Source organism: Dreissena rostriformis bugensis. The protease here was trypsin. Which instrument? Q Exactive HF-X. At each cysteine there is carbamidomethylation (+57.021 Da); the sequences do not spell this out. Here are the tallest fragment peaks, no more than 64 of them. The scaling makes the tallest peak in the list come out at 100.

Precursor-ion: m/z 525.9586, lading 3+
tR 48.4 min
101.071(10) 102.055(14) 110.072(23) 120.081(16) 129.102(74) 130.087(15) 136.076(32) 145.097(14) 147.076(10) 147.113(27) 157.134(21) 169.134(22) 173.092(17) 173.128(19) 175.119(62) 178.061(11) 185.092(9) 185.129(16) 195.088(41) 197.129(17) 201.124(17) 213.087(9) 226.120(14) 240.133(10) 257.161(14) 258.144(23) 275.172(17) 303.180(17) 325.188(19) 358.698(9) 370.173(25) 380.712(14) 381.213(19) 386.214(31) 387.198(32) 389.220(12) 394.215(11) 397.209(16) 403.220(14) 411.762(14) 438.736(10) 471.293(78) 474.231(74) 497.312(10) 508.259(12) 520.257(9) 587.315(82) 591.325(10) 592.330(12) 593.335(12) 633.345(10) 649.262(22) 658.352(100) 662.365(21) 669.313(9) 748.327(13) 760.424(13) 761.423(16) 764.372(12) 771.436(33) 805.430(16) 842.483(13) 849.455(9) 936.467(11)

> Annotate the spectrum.
  175.119 y1 +R
  387.198 y3 +PD
  474.231 y4 +S
  587.315 y5 +L
  658.352 y6 +A
  771.436 y7 +L
  842.483 y8 +A
  195.088 b2 +GH
  633.345 b6
  805.430 b8 +TA
  403.220 b8^2
  370.173 y3-NH3
  358.698 b7-H2O^2
  394.215 b8-H2O^2
  110.072 imm. H

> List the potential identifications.
  GHNKPVTALALSPDR, probability 0.99

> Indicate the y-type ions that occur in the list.
y1, y3, y4, y5, y6, y7 and y8.

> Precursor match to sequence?
Calculation gives m/z 525.9582, hence an error of +0.7 ppm.

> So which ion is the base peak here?
At m/z 658.352: y6, corresponding to the last 6 residues (ALSPDR), charge 1+.